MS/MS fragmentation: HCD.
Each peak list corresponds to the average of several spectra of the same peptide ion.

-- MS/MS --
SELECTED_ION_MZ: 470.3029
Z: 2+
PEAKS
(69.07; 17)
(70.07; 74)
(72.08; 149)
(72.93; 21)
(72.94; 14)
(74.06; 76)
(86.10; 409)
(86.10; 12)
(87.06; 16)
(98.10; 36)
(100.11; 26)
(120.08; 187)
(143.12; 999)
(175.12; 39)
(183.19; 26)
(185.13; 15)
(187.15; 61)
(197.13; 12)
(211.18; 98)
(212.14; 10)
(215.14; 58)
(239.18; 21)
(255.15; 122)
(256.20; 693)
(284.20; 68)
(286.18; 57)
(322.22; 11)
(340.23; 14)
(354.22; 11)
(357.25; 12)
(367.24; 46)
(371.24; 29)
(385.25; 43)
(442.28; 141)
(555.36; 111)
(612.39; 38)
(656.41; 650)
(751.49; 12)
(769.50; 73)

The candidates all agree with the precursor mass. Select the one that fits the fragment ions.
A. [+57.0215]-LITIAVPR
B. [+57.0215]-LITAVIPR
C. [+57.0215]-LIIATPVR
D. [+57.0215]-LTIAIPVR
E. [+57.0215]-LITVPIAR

A, that is, [+57.0215]-LITIAVPR.

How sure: 99%
Labelled peaks: 70.07 imm. P; 72.08 imm. V; 74.06 imm. T; 86.10 imm. L/I; 143.12 a1; 175.12 y1; 185.13 internal IA; 187.15 internal IT-CO; 197.13 internal VP; 215.14 internal IT; 255.15 y2-NH3; 256.20 a2; 284.20 b2; 286.18 internal TIA; 354.22 y3-NH3; 357.25 a3; 367.24 b3-H2O; 371.24 y3; 385.25 b3; 442.28 y4; 555.36 y5; 656.41 y6; 751.49 y7-H2O; 769.50 y7